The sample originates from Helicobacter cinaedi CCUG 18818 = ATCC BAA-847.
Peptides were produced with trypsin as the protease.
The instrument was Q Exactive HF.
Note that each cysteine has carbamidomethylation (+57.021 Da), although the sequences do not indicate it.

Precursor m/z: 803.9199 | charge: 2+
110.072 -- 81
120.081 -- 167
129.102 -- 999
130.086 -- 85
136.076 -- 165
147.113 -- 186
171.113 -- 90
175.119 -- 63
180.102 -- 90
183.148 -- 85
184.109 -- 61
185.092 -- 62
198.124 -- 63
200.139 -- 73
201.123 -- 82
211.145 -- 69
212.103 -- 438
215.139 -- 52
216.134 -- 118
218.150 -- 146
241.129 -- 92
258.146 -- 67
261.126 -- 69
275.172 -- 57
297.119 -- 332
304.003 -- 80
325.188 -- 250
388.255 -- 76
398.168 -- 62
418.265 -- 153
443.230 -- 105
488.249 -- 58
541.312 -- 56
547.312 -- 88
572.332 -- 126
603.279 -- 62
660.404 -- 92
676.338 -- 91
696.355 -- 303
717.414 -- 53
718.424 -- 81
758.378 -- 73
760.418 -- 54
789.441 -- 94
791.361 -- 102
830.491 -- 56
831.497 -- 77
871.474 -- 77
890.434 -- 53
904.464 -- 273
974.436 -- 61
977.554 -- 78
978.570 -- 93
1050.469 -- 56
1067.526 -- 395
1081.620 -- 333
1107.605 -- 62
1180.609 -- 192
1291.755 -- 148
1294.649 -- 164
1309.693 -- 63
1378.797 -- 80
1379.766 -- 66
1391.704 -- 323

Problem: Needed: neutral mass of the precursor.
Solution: 1605.825 Da, which is the difference m/z − 1.00728 multiplied by 2.

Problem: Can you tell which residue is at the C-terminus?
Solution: K (lysine).

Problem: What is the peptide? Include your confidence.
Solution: SKPNLYDELESLAK, probability 99%

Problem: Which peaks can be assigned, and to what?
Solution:
- 129.102: y1-H2O
- 130.086: y1-NH3
- 136.076: immonium Y
- 147.113: y1
- 198.124: b2-H2O
- 200.139: y2-H2O
- 201.123: y2-NH3
- 216.134: b2
- 218.150: y2
- 325.188: int PNL
- 418.265: y4
- 488.249: int PNLY
- 547.312: y5
- 603.279: int PNLYD
- 696.355: y12++
- 789.441: y7
- 904.464: y8
- 1067.526: y9
- 1180.609: y10
- 1294.649: y11
- 1391.704: y12

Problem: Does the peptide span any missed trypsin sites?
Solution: It has none.

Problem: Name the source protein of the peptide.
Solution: Glutamate-1-semialdehyde 2,1-aminomutase (hemL, A0AAI8MPN9), residues 318 to 331.

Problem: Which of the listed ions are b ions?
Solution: b2.